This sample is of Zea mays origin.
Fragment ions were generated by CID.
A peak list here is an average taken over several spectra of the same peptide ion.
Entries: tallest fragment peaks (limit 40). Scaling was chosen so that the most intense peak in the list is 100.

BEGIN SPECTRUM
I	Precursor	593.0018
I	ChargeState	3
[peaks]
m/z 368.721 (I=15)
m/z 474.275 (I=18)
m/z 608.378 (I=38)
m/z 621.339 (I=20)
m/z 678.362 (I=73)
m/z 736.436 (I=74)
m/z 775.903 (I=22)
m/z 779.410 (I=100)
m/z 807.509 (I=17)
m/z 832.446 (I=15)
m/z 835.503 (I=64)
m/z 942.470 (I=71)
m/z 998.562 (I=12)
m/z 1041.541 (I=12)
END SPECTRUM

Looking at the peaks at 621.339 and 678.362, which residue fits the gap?
Difference 57.023, in line with glycine (G) (residue mass 57.021).

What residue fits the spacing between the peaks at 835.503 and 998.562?
A difference of 163.059 is observed; it matches tyrosine (Y), residue mass 163.063.

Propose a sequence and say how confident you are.
IIRPQQVYTGFWLR - 0.99

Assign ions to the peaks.
368.721 is b6^2+, 474.275 is y3, 608.378 is b5, 621.339 is y4, 678.362 is y5, 736.436 is b6, 775.903 is y12^2+, 779.410 is y6, 807.509 is a7, 832.446 is y13^2+, 835.503 is b7, 942.470 is y7, 998.562 is b8, 1041.541 is y8

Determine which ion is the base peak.
The signal at m/z 779.410 corresponds to y6, namely the last 6 residues (TGFWLR), charge 1+.